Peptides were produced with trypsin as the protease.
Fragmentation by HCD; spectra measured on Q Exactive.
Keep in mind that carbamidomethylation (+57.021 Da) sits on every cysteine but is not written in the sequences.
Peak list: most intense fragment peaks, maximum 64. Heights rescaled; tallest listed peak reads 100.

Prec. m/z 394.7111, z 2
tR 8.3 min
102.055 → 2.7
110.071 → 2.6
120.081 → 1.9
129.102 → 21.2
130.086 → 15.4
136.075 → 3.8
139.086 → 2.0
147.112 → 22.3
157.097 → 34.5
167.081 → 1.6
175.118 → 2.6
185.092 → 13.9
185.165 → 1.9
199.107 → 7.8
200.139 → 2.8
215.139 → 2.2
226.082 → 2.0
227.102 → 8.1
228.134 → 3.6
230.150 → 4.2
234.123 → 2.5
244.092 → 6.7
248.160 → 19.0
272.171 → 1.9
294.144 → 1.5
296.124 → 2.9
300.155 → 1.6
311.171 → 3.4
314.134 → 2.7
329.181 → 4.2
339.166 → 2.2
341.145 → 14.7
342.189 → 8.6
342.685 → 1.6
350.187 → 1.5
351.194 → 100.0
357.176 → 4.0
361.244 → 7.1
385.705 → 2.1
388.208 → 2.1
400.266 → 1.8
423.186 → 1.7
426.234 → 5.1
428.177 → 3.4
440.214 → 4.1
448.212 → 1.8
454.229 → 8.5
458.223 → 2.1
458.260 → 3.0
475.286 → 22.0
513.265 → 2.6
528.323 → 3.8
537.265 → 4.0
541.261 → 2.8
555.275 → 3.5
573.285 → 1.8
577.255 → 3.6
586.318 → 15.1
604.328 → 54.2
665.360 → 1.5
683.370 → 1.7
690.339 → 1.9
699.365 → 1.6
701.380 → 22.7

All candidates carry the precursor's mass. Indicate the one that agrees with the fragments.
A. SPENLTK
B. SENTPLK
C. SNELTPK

Choice A (SPENLTK).

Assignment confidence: 99%
Labelled peaks:
y6++: 351.194
y5: 604.328
a2: 157.097
y6: 701.380
y1: 147.112
y4: 475.286
y1-H2O: 129.102
y2: 248.160
y1-NH3: 130.086
y5-H2O: 586.318
int(PEN): 341.145
b2: 185.092
y6-H2O++: 342.189
int(PENL): 454.229
int(PE): 227.102
int(PE-CO): 199.107
y3: 361.244
int(EN): 244.092
y2-H2O: 230.150
int(NLT): 329.181
int(ENL): 357.176
int(NL): 228.134
int(PENLT): 555.275
b4: 428.177
int(NLT-H2O): 311.171
y4-NH3: 458.260
b3-H2O: 296.124
b5: 541.261
int(NL-CO): 200.139
b3: 314.134
E immonium: 102.055
a5: 513.265
int(LT): 215.139
int(ENL-H2O): 339.166
precursor-H2O++: 385.705
int(ENLT): 458.223
int(EN-H2O): 226.082
y6-H2O: 683.370
b2-H2O: 167.081